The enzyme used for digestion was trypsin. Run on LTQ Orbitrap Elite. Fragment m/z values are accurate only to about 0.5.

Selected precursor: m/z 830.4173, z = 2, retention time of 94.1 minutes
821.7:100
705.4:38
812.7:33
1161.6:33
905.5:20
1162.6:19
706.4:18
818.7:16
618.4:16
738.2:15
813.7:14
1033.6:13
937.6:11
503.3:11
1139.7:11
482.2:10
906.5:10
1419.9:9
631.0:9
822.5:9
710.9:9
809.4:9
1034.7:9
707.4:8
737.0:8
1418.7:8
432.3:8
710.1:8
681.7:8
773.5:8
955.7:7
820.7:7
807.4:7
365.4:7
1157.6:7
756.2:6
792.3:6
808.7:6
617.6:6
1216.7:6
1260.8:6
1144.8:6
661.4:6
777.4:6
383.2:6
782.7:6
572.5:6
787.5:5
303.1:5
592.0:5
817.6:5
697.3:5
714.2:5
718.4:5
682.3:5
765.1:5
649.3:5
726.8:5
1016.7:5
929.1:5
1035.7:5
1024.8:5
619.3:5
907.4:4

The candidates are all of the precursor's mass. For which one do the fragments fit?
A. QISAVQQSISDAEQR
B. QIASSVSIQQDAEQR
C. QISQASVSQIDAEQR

It is A, QISAVQQSISDAEQR.

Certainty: firm
Fragment matches:
mz,ion
303.1,y2
383.2,b4-NH3
432.3,y3
482.2,b5-NH3
503.3,y4
618.4,y5
619.3,y5 isotope
631.0,y11 2+
705.4,y6
706.4,y6 isotope
710.1,y13 2+
818.7,y7
821.7,precursor-H2O 2+
905.5,y8
906.5,y8 isotope
937.6,b9-H2O
955.7,b9
1016.7,y9-NH3
1024.8,b10-H2O
1033.6,y9
1034.7,y9 isotope
1139.7,b11-H2O
1157.6,b11
1161.6,y10
1162.6,y10 isotope
1260.8,y11
1418.7,y13